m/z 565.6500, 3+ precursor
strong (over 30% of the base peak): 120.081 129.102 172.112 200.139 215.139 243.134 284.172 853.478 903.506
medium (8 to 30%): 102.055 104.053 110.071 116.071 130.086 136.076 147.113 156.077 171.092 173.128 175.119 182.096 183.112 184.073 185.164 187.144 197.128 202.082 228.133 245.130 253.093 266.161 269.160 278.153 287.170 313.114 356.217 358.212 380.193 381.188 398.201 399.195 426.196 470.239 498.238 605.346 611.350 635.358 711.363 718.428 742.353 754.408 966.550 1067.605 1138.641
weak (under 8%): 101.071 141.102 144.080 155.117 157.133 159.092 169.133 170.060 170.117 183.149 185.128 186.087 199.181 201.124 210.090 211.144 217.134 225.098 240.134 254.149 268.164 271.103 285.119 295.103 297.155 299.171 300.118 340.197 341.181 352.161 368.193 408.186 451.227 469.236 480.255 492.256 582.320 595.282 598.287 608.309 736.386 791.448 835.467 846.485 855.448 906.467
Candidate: LEGGSLATIVE(+14.02)IVDHK (prob. 90%)
Backbone bonds with an ion: 10 of 15
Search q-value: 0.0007
Labelled peaks: 215.139 [a2] | 284.172 [y2] | 243.134 [b2] | 129.102 [y1-18] | 853.478 [y7] | 110.071 [imm H] | 266.161 [y2-18] | 754.408 [y6] | 147.113 [y1] | 102.055 [imm E] | 611.350 [y5] | 1067.605 [y9] | 399.195 [y3] | 184.073 [internal GGS-18] | 130.086 [y1-17] | 1138.641 [y10] | 356.217 [internal IVE(+14.02)] | 202.082 [internal GGS] | 711.363 [b8-18] | 381.188 [y3-18] | 966.550 [y8] | 426.196 [b5-18] | 480.255 [y4-18] | 736.386 [y6-18] | 835.467 [y7-18] | 352.161 [internal VDH]

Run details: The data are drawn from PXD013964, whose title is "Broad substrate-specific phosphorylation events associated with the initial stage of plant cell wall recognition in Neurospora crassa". The sample analysed here came from Neurospora crassa. Sample conditions: strain: FGSC 2489; genotype: wild type; medium: Vogel's salts, pre-grown on 2% sucrose; treatment: glucomannodextrins; dose: 2 mM; time: 2 minute. Digestion was done with trypsin. Spectrometer: Q Exactive.